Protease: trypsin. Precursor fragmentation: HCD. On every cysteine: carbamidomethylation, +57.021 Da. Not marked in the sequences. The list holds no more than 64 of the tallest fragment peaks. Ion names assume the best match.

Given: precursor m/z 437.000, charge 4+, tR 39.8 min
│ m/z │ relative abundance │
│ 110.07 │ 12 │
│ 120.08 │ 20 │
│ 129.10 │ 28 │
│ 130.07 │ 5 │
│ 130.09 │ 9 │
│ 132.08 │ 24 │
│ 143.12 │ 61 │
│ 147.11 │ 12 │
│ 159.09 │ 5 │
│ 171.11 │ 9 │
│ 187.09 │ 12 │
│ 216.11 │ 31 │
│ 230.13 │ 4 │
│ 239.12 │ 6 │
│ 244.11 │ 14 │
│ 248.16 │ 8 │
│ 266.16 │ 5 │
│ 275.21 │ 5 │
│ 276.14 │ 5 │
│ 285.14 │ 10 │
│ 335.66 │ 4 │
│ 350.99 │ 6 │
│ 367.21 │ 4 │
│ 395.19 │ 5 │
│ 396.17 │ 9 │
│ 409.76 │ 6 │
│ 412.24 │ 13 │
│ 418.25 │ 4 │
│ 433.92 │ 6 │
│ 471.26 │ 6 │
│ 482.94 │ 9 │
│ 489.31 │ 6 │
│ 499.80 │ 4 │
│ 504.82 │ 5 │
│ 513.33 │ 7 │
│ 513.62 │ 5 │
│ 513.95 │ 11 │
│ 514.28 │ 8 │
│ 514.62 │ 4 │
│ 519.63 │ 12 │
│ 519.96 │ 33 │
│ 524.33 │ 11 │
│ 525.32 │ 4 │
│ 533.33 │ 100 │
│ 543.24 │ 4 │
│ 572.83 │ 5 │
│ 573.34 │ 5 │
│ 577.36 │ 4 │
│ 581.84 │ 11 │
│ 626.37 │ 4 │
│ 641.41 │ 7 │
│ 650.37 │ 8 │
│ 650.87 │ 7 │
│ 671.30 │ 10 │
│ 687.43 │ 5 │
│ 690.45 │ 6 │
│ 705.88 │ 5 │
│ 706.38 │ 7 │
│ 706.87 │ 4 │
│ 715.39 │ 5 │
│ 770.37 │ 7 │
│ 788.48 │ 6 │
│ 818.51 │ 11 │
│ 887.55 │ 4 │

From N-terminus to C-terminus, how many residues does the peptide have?
It contains 14 residues.

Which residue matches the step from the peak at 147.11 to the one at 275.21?
It works out to 128.10, which fits lysine (K) (residue mass 128.09).

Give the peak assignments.
y1 +K	147.11
y2 +K	275.21
y5 +KTH	641.41
y6 +F	788.48
y7 +V	887.55
y9 2+ +FQ	581.84
y10 2+ +H	650.37
y10 3+	433.92
y11 3+ +F	482.94
b2 +GL	171.11
y1-H2O	129.10
y1-NH3	130.09
y8-NH3 2+	499.80
a2	143.12
int(KTH)	367.21
Imm-H	110.07
Imm-F	120.08

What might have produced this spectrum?
* GLQFHFQVFKTHKK	secure, 99%

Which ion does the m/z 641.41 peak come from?
m/z 641.41 corresponds to y5, i.e. the last 5 residues (KTHKK), charge 1+.

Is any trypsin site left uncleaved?
Missed sites: 2, after K10 and K13.